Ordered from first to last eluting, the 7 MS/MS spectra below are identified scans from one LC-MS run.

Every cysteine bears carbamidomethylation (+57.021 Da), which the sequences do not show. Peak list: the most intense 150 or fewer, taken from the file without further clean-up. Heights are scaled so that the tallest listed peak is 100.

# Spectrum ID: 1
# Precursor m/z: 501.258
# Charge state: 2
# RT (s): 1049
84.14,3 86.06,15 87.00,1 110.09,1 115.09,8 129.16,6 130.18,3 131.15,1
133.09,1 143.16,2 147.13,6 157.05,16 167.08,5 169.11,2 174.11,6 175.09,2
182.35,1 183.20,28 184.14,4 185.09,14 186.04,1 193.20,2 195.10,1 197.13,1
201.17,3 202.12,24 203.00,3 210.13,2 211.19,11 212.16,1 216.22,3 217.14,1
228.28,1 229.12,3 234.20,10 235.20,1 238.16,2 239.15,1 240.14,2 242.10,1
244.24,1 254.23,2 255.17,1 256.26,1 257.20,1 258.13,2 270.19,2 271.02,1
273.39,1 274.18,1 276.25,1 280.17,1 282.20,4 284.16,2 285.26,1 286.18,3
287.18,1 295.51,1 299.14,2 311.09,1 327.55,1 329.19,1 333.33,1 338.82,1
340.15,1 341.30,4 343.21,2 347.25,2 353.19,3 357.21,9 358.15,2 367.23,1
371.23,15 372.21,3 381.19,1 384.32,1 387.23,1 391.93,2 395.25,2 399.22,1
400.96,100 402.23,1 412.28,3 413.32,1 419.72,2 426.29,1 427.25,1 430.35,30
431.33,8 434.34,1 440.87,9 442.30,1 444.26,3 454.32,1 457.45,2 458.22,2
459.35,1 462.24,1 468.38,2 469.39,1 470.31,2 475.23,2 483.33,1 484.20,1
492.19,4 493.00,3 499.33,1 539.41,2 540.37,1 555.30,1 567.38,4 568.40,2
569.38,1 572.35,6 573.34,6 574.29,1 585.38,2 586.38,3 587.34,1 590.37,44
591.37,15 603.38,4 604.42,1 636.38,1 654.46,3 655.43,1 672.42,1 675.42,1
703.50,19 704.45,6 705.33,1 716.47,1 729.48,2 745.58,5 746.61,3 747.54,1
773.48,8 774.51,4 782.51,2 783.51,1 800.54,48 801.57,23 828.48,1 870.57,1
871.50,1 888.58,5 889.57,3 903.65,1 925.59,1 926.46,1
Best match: SNPICPVSK, 99%
PTMs: only the fixed ones; From protein: Microtubule associated protein SPM1 (SPM1, S8F1Y1); Protein positions: 319-327
Ion assignments: 86.06 (immonium L/I); 129.16 (y1-H2O); 147.13 (y1); 174.11 (a2); 185.09 (b2-NH3); 202.12 (b2); 234.20 (y2); 282.20 (b3-NH3); 299.14 (b3); 400.96 (y7^2); 430.35 (y4); 431.33 (y4 isotope); 590.37 (y5); 591.37 (y5 isotope); 703.50 (y6); 704.45 (y6 isotope); 782.51 (y7-H2O); 783.51 (y7-H2O isotope); 800.54 (y7); 801.57 (y7 isotope)

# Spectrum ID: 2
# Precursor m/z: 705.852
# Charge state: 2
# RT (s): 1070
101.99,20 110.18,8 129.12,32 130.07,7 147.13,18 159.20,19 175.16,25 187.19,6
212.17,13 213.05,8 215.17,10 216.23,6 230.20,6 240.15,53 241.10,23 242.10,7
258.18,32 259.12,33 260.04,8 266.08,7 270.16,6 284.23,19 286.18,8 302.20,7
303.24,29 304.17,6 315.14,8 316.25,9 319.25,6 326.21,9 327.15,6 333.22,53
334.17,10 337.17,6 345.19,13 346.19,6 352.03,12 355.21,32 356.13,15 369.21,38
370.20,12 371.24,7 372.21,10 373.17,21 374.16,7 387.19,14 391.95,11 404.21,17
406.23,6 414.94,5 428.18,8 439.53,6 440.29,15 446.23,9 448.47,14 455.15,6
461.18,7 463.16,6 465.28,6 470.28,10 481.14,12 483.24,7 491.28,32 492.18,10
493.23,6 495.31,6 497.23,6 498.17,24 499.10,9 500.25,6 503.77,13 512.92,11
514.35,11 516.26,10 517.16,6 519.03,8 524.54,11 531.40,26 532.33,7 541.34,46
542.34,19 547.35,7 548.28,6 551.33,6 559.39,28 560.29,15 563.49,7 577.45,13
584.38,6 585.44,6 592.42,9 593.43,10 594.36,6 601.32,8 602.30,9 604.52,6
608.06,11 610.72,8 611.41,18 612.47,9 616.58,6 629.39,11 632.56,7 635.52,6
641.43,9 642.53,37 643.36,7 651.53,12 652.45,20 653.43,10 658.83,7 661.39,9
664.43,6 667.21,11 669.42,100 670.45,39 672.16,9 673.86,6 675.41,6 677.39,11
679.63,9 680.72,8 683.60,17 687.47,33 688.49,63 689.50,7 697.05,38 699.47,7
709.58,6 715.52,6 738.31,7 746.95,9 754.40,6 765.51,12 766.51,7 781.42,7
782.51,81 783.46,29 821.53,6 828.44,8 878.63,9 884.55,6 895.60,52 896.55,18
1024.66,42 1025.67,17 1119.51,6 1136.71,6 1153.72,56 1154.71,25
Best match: EQEELLQTHQR, 99%
PTMs: none; From protein: Serine/threonine-protein phosphatase (TGME49_269460, S8G9D7); Protein positions: 153-163
Ion assignments: 110.18 (immonium H); 175.16 (y1); 230.20 (a2); 240.15 (b2-H2O); 258.18 (b2); 286.18 (y2-NH3); 303.24 (y2); 369.21 (b3-H2O); 387.19 (b3); 391.95 (y6^2); 440.29 (y3); 448.47 (y7^2); 498.17 (b4-H2O); 499.10 (b4-H2O isotope); 512.92 (y8^2); 516.26 (b4); 541.34 (y4); 542.34 (y4 isotope); 577.45 (y9^2); 601.32 (a5); 611.41 (b5-H2O); 612.47 (b5-H2O isotope); 629.39 (b5); 641.43 (y10^2); 669.42 (y5); 670.45 (y5 isotope); 697.05 (precursor-H2O^2); 765.51 (y6-NH3); 766.51 (y6-NH3 isotope); 782.51 (y6); 783.46 (y6 isotope); 895.60 (y7); 896.55 (y7 isotope); 1024.66 (y8); 1025.67 (y8 isotope); 1136.71 (y9-NH3); 1153.72 (y9); 1154.71 (y9 isotope)

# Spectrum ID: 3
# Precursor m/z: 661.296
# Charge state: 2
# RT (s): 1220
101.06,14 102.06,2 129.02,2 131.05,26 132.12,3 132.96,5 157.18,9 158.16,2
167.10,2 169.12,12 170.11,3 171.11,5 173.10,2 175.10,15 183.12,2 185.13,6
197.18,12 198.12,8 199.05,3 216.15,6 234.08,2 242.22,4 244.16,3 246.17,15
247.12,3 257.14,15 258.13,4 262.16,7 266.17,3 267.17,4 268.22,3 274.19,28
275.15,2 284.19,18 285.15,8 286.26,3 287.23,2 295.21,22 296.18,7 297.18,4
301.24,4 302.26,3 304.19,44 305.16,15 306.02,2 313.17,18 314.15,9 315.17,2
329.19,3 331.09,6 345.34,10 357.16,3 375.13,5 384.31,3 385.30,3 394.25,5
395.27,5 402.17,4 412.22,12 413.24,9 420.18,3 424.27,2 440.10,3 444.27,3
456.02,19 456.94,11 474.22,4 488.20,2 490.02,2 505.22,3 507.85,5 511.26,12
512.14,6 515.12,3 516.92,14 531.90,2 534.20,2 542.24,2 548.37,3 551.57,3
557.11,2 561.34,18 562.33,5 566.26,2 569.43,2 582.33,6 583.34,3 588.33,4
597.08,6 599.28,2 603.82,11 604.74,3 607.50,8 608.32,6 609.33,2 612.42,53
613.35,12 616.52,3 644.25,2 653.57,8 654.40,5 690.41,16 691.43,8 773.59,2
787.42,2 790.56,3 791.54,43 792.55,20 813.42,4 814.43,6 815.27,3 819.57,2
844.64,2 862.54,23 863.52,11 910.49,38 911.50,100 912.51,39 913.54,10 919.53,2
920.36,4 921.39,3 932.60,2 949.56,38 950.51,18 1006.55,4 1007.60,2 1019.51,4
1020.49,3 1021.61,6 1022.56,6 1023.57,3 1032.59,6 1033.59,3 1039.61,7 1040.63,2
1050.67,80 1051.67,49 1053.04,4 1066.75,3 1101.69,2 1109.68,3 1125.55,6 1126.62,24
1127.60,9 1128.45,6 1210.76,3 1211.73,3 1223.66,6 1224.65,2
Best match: VPSQPCAYDER, 90%
PTMs: only the fixed ones; From protein: Alveolin domain containing intermediate filament IMC8 (ALV10, A0A125YGA3); Protein positions: 173-183
Ion assignments: 157.18 (y1-H2O); 169.12 (a2); 175.10 (y1); 197.18 (b2); 266.17 (b3-H2O); 284.19 (b3); 304.19 (y2); 384.31 (a4); 394.25 (b4-H2O); 412.22 (b4); 456.02 (y7^2); 582.33 (y4); 813.42 (y6); 910.49 (y7); 1125.55 (y9)

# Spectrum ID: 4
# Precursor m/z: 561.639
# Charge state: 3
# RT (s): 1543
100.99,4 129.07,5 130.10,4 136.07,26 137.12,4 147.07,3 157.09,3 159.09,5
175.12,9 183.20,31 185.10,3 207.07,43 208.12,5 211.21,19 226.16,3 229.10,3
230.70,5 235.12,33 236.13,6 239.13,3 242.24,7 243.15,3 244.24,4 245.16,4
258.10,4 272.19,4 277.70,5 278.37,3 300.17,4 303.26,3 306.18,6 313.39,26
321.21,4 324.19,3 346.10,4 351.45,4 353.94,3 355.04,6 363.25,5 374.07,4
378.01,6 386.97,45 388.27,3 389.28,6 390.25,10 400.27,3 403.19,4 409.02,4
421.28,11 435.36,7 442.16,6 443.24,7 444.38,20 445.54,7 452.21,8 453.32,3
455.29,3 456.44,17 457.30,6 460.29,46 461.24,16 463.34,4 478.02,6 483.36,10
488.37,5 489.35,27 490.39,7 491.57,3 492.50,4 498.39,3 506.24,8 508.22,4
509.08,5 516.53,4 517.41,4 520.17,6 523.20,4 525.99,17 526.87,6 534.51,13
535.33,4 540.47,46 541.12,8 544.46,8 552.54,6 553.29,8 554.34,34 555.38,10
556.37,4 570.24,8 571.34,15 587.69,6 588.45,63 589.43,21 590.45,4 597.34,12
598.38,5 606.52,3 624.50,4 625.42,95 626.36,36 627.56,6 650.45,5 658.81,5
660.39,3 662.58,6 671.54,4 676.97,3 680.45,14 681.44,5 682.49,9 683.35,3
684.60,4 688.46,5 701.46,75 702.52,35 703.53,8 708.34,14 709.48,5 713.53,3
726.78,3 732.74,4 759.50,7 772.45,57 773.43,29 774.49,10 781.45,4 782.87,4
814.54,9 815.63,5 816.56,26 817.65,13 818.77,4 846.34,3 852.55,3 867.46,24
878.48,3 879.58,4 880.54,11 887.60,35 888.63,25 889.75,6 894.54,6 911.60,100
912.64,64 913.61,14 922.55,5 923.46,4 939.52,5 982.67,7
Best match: RPASAAAM[Oxidation]PLLQPSTR, 99%
PTMs: oxidation on M8; From protein: Uncharacterized protein (TGME49_230340, S8GB40); Protein positions: 232-247
Ion assignments: 175.12 (y1); 313.39 (b7^2); 363.25 (y3); 386.97 (b8^2); 456.44 (y8^2); 460.29 (y4); 461.24 (y4 isotope); 483.36 (b5); 554.34 (b6); 555.38 (b6 isotope); 571.34 (y5-NH3); 588.45 (y5); 589.43 (y5 isotope); 625.42 (b7); 626.36 (b7 isotope); 701.46 (y6); 702.52 (y6 isotope); 772.45 (b8); 773.43 (b8 isotope); 814.54 (y7); 815.63 (y7 isotope); 911.60 (y8); 912.64 (y8 isotope); 982.67 (b10)

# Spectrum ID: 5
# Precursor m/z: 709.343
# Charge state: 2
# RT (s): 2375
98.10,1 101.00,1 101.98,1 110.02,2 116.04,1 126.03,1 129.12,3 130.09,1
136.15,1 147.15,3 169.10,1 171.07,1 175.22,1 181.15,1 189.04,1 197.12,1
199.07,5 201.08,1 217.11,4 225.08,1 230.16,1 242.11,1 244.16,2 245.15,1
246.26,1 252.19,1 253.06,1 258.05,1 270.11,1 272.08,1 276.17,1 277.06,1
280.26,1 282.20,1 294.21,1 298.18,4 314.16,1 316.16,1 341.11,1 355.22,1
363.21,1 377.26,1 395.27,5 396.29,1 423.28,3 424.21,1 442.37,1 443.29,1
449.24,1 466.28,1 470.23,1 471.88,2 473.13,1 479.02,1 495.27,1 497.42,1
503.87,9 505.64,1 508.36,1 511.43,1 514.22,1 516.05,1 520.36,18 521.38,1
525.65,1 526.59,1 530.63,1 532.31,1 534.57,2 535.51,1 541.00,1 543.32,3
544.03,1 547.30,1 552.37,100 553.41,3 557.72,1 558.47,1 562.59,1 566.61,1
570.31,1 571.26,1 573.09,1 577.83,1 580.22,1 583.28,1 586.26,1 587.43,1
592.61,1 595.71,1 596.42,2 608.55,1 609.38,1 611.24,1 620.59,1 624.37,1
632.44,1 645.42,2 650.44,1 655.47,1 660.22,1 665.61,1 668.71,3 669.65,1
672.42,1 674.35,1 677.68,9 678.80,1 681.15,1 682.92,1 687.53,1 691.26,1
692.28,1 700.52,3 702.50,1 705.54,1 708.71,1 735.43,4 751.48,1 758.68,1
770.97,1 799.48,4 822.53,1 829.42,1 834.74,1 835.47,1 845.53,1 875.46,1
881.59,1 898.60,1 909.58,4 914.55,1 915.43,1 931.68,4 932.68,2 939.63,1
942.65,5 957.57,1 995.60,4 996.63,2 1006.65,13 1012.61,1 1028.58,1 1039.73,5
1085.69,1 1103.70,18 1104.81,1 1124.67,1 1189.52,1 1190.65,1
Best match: GLDHPFTLNEM[Oxidation]K, 90%
PTMs: oxidation on M11; From protein: Transmembrane protein (TGME49_290030, A0A125YIW7); Protein positions: 160-171
Ion assignments: 110.02 (immonium H); 129.12 (y1-H2O); 147.15 (y1); 395.27 (a4); 520.36 (b5); 521.38 (b5 isotope); 700.52 (precursor-H2O^2)

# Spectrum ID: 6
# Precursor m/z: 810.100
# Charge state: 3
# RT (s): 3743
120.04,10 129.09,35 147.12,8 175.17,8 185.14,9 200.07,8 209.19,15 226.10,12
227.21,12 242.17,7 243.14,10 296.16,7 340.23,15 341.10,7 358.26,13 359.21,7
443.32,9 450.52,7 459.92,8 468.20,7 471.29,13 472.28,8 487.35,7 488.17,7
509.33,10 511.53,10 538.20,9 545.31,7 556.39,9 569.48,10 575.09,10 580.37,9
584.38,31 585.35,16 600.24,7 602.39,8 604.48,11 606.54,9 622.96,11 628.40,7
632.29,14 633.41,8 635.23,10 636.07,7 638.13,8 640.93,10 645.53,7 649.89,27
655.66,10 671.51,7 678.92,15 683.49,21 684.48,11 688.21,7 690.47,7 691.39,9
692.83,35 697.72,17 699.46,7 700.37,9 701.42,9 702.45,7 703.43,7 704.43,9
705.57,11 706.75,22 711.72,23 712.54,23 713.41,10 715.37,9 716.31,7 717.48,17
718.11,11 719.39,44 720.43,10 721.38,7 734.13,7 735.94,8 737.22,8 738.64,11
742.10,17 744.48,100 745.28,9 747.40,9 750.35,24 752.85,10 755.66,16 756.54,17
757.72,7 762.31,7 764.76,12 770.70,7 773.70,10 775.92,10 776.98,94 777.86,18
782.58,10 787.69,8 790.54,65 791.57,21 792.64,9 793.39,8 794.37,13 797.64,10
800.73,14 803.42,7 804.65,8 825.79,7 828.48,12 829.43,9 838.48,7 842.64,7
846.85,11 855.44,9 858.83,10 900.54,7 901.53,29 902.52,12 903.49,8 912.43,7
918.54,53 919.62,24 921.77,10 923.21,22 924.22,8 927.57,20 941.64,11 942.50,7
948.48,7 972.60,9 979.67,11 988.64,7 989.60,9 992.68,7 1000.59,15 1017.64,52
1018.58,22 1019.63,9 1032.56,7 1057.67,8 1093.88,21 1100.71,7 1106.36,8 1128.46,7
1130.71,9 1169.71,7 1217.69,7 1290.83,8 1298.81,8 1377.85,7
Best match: NKDLLKPELCSIVQASSNNVAK, 99%
PTMs: only the fixed ones; From protein: Myosin E (TGME49_239560, A0A125YIV9); Protein positions: 613-634
Ion assignments: 129.09 (y1-H2O); 147.12 (y1); 243.14 (b2); 340.23 (b3-H2O); 358.26 (b3); 443.32 (a4); 459.92 (y9^2); 471.29 (b4); 545.31 (y5); 556.39 (a5); 584.38 (b5); 606.54 (b10^2); 632.29 (y6); 649.89 (b11^2); 706.75 (b12^2); 719.39 (y7); 720.43 (y7 isotope); 790.54 (y8); 900.54 (y9-H2O); 901.53 (y9-NH3); 902.52 (y9-NH3 isotope); 918.54 (y9); 919.62 (y9 isotope); 923.21 (y17^2); 979.67 (y18^2); 1000.59 (y10-NH3); 1017.64 (y10); 1018.58 (y10 isotope); 1093.88 (y20^2); 1106.36 (b20^2); 1130.71 (y11); 1217.69 (y12); 1298.81 (b11); 1377.85 (y13)

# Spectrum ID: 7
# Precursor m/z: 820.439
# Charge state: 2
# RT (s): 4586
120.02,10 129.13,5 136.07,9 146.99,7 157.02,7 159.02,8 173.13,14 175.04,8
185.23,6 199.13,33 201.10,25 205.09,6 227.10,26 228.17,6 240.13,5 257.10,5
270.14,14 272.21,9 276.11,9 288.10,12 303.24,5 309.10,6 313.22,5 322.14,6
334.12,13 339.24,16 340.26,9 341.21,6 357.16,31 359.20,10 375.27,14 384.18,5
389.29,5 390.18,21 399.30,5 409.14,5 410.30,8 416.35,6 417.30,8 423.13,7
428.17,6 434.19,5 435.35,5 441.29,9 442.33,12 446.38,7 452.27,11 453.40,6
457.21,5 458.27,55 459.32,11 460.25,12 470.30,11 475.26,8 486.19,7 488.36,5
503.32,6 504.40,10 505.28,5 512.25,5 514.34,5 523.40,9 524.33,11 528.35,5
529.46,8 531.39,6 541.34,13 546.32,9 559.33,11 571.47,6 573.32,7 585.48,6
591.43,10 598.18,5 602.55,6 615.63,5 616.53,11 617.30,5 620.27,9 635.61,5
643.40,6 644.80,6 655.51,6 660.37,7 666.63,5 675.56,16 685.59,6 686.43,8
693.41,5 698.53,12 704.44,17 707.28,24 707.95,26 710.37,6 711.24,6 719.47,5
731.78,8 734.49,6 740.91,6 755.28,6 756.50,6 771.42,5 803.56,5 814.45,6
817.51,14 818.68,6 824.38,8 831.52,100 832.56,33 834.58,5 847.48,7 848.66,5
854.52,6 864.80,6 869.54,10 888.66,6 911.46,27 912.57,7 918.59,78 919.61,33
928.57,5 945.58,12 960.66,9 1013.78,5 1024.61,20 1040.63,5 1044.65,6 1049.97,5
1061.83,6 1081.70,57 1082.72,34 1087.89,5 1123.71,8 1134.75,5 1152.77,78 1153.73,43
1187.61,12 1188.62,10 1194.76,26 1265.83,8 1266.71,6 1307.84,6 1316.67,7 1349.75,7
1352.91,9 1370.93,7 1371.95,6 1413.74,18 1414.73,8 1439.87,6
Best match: SLSSIAYSPYIPSVR, 99%
PTMs: none; From protein: Uncharacterized protein (TGME49_271090, S8F1J0); Protein positions: 4-18
Ion assignments: 136.07 (immonium Y); 173.13 (a2); 175.04 (y1); 201.10 (b2); 270.14 (b3-H2O); 288.10 (b3); 357.16 (b4-H2O); 375.27 (b4); 441.29 (y4-NH3); 458.27 (y4); 459.32 (y4 isotope); 460.25 (a5 or y8^2); 470.30 (b5-H2O); 488.36 (b5); 531.39 (a6); 541.34 (b6-H2O or y9^2); 559.33 (b6); 571.47 (y5); 704.44 (b7-H2O); 734.49 (y6); 831.52 (y7); 832.56 (y7 isotope); 918.59 (y8); 919.61 (y8 isotope); 1081.70 (y9); 1082.72 (y9 isotope); 1152.77 (y10); 1153.73 (y10 isotope); 1265.83 (y11); 1266.71 (y11 isotope); 1352.91 (y12); 1439.87 (y13)

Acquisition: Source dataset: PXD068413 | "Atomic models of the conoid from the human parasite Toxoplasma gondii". The sample under study is from Toxoplasma gondii. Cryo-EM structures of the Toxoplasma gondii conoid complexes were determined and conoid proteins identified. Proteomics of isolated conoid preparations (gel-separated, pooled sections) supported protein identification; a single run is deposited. Peptides were generated by digestion with trypsin. The instrument in this experiment was Orbitrap Eclipse. Fragment masses are of low resolution, good to about 0.5 m/z.